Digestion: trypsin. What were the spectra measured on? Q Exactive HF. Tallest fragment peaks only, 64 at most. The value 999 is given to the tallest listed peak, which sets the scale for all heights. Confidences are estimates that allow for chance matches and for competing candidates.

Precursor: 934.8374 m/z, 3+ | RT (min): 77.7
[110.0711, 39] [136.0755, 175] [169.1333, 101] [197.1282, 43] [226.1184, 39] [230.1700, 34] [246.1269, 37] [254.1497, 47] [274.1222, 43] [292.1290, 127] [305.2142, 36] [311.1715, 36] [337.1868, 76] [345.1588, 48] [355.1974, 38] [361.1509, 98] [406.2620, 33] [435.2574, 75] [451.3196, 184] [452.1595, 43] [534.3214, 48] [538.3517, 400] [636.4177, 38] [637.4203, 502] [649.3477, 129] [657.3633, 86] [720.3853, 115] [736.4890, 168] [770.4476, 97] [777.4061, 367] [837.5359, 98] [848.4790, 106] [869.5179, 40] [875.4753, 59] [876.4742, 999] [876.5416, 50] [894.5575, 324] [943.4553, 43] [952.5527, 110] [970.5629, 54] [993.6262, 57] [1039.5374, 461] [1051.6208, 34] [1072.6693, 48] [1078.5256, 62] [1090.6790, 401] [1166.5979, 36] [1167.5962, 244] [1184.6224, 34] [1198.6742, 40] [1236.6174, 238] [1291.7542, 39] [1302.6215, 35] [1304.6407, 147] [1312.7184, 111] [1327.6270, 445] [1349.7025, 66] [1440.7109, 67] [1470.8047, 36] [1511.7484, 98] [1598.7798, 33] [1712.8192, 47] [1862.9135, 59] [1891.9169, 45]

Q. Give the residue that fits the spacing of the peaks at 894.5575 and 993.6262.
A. The peaks are 99.0687 apart, matching valine (V) with residue mass 99.0684.

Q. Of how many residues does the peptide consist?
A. Residues: 21.

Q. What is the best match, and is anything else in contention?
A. [TMTpro]-TQDAGVYQC[Carbamidomethyl]LASNPVGTVVSK[TMTpro], 99%

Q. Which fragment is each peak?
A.
y(1) 451.32
y(2) 538.35
y(3) 637.42
y(4) 736.49
y(5) 837.54
y(6) 894.56
y(7) 993.63
y(8) 1090.68
y(10) 1291.75
b(1) 406.26
b(2) 534.32
b(3) 649.35
b(4) 720.39
b(5) 777.41
b(6) 876.47
b(7) 1039.54
b(8) 1167.60
b(9) 1327.63
b(10) 1440.71
b(11) 1511.75
b(12) 1598.78
b(13) 1712.82
y(6)-H2O 876.54
y(8)-H2O 1072.67
b(15)-NH3 1891.92
a(6) 848.48
int. PV-CO 169.13
int. PV 197.13
int. C[Carbamidomethyl]L-CO 246.13
int. PVG 254.15
int. C[Carbamidomethyl]L 274.12
int. YQ 292.13
int. NPV 311.17
int. C[Carbamidomethyl]LA 345.16
int. PVGT 355.20
int. YQC[Carbamidomethyl] 452.16
imm Y 136.08
whole tag 305.21
Probably co-isolated: [TMTpro]-TNHLVTVEGGWPQFGVGAEIC[Carbamidomethyl]AR/3 at m/z 934.82, with b(3) 657.36, b(4) 770.45, b(5) 869.52, b(6) 970.56, b(8) 1198.67, y(12) 1304.64, b(10) 1312.72